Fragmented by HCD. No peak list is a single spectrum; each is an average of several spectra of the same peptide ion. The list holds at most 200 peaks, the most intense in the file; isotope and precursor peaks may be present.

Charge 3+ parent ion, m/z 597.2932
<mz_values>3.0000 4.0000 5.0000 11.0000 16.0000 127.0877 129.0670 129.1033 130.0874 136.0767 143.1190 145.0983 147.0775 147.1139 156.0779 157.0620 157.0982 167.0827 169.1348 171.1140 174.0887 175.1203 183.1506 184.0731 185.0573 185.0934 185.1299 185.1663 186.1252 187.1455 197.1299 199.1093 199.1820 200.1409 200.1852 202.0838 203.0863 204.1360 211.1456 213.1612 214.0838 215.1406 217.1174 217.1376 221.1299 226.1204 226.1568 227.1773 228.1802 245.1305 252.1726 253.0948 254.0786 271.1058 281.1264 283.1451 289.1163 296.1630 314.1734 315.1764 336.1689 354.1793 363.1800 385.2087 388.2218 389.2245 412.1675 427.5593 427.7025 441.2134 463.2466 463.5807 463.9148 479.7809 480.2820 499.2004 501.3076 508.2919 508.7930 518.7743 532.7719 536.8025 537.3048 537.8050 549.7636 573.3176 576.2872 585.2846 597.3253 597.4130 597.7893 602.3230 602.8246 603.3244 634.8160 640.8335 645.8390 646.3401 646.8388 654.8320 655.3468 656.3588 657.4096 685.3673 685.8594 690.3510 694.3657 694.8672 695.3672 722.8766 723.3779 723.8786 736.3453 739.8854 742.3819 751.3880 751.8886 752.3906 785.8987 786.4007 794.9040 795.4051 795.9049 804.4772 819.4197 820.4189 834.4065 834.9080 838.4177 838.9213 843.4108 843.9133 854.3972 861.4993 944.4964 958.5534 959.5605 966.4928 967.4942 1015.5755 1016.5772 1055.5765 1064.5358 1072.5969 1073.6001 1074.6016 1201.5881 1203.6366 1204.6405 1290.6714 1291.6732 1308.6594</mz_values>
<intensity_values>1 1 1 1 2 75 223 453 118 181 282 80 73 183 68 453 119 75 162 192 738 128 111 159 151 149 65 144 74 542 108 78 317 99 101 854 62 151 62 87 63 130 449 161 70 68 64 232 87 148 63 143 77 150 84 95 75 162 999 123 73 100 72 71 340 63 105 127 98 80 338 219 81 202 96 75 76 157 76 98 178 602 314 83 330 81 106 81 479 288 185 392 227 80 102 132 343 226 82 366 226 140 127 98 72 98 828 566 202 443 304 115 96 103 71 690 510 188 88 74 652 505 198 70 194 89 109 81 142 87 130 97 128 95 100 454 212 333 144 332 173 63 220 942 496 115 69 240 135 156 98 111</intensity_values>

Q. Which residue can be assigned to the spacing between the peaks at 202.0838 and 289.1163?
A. A difference of 87.0325 is observed; it matches serine (S), residue mass 87.0320.

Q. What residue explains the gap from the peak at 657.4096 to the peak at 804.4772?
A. Subtraction gives 147.0676, which matches the residue mass of phenylalanine (F) (147.0684).

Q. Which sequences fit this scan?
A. NSSGGPSMGGPGFRLPSGK
Est. probability: 99%
Next best: none close

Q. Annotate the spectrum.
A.
ion	m/z
y1-H2O	129.1033
y1-NH3	130.0874
y1	147.1139
int(PS-CO)	157.0982
int(PS-H2O)	167.0827
a2	174.0887
int(LP-CO)	183.1506
b2-H2O	184.0731
b2-NH3	185.0573
int(PS)	185.0934
y2-H2O	186.1252
b2	202.0838
b2 iso1	203.0863
y2	204.1360
int(LP)	211.1456
b3-H2O	271.1058
b3	289.1163
y4	388.2218
y4 iso1	389.2245
y9++	479.7809
y9++ iso1	480.2820
y5	501.3076
y10++	508.2919
y10++ iso1	508.7930
y11++	536.8025
y11++ iso1	537.3048
y11++ iso2	537.8050
y12++	602.3230
y12++ iso1	602.8246
y12++ iso2	603.3244
y13++	645.8390
y13++ iso1	646.3401
y13++ iso2	646.8388
y6	657.4096
y14-H2O++	685.3673
y14-NH3++	685.8594
y14++	694.3657
y14++ iso1	694.8672
y14++ iso2	695.3672
y15++	722.8766
y15++ iso1	723.3779
y15++ iso2	723.8786
y16-H2O++	742.3819
y16++	751.3880
y16++ iso1	751.8886
y16++ iso2	752.3906
y17-H2O++	785.8987
y17-H2O++ iso1	786.4007
y17++	794.9040
y17++ iso1	795.4051
y17++ iso2	795.9049
y7	804.4772
y18++	838.4177
y18++ iso1	838.9213
y8	861.4993
y9	958.5534
y9 iso1	959.5605
y10	1015.5755
y10 iso1	1016.5772
y11-NH3	1055.5765
y11	1072.5969
y11 iso1	1073.6001
y11 iso2	1074.6016
y12	1203.6366
y12 iso1	1204.6405
y13	1290.6714
y13 iso1	1291.6732

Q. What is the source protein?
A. Uncharacterized protein YpfJ (ypfJ, P64429), residues 17 to 35.

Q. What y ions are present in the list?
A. y1, y2, y4, y5, y6, y7, y8, y9, y10, y11, y12, y13, y14, y15, y16, y17 and y18.

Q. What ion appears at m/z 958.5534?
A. The annotation at m/z 958.5534 is y9, which stands for the last 9 residues (PGFRLPSGK), charge 1+.